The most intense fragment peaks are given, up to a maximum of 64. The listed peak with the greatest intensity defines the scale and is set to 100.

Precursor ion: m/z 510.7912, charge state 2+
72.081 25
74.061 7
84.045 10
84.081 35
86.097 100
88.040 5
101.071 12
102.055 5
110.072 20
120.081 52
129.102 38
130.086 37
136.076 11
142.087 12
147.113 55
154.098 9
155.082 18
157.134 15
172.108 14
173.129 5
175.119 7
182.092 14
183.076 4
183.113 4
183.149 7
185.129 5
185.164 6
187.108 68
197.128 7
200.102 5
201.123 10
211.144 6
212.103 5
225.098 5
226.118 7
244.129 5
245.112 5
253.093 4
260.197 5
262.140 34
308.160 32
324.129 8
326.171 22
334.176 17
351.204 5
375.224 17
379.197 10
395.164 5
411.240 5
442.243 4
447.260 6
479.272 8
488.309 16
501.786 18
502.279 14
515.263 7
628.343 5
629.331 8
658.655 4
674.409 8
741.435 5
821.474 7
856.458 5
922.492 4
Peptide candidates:
1. QAFK[+58.0055]LLDK, probability 75%
2. none of these, probability 25%
Precursor neutral mass: 1019.568 Da
Explained peaks:
  147.113 y1
  262.140 y2
  375.224 y3
  488.309 y4
  674.409 y5
  821.474 y6
  411.240 y6(2+)
  200.102 b2
  129.102 y1-H2O
  130.086 y1-NH3
  244.129 y2-H2O
  245.112 y2-NH3
  182.092 b2-H2O
  183.076 b2-NH3
  515.263 b4-H2O
  628.343 b5-H2O
  629.331 b5-NH3
  741.435 b6-H2O
  856.458 b7-H2O
  101.071 a1
  172.108 a2
  501.786 precursor-H2O(2+)
  502.279 precursor-NH3(2+)
  334.176 internal-FK[+58.0055]
  447.260 internal-FK[+58.0055]L
  84.045 immonium Q-NH3
  84.081 immonium K-NH3
  86.097 immonium L/I
  88.040 immonium D
  120.081 immonium F

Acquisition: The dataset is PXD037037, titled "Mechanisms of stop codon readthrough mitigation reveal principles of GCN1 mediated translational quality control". Species listed for the study: Caenorhabditis elegans and Homo sapiens. Proteins were proteolysed with trypsin. The measurements used Q Exactive HF as the mass spectrometer and HCD for fragmentation.